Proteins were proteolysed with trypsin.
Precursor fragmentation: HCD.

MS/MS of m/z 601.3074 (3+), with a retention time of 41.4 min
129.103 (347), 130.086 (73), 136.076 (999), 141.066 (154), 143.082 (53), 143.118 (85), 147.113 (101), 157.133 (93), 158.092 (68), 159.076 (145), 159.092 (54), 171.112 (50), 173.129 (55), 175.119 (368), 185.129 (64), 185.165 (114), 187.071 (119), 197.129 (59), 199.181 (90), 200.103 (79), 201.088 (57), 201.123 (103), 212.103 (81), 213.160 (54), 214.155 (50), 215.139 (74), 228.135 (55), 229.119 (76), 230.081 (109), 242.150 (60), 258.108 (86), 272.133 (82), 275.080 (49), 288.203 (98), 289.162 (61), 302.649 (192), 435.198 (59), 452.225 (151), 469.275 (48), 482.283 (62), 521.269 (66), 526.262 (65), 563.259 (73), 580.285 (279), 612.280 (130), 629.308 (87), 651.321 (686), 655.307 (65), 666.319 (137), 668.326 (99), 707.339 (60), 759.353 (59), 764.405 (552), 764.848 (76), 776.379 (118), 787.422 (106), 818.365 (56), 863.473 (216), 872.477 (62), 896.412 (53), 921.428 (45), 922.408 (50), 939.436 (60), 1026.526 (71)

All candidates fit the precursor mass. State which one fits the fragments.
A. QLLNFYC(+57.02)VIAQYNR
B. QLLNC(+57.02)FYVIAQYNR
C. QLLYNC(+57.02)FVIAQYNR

Answer: B

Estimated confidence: 0.99
Fragment ions:
Y immonium: 136.076
IA-CO internal: 157.133
y1-NH3: 158.092
y1: 175.119
IA internal: 185.129
VI-CO internal: 185.165
AQ internal: 200.103
VI internal: 213.160
a2: 214.155
LN internal: 228.135
b2: 242.150
y2-NH3: 272.133
NC(+57.02) internal: 275.080
y2: 289.162
y3-NH3: 435.198
y3: 452.225
b4: 469.275
y4-NH3: 563.259
y4: 580.285
b5-NH3: 612.280
b5: 629.308
y5: 651.321
b6-NH3: 759.353
y6: 764.405
b6: 776.379
y7: 863.473
b7-H2O: 921.428
b7-NH3: 922.408
b7: 939.436